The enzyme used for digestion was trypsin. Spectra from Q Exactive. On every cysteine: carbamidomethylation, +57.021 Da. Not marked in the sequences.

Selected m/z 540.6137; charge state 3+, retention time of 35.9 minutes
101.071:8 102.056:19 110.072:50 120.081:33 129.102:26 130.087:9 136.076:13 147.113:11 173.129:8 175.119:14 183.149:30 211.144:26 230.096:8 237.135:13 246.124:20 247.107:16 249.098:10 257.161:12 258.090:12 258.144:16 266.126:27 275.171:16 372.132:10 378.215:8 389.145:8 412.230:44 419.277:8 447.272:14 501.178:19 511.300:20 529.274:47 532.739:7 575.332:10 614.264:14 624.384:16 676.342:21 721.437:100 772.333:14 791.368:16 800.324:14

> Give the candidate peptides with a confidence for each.
1. LPCNEEGVPLVHQK [99%]

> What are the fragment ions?
101.07 → imm(Q)
102.06 → imm(E)
110.07 → imm(H)
129.10 → y1-H2O
130.09 → y1-NH3
147.11 → y1
183.15 → a2
211.14 → b2
230.10 → internal PC-CO
237.14 → internal VH
257.16 → y2-H2O
258.09 → internal PC
258.14 → y2-NH3
266.13 → internal HQ
275.17 → y2
372.13 → internal PCN
412.23 → y3
447.27 → internal PLVH
501.18 → internal PCNE
511.30 → y4
575.33 → internal PLVHQ
614.26 → b5
624.38 → y5
721.44 → y6
772.33 → a7
800.32 → b7

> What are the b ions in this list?
b2, b5 and b7.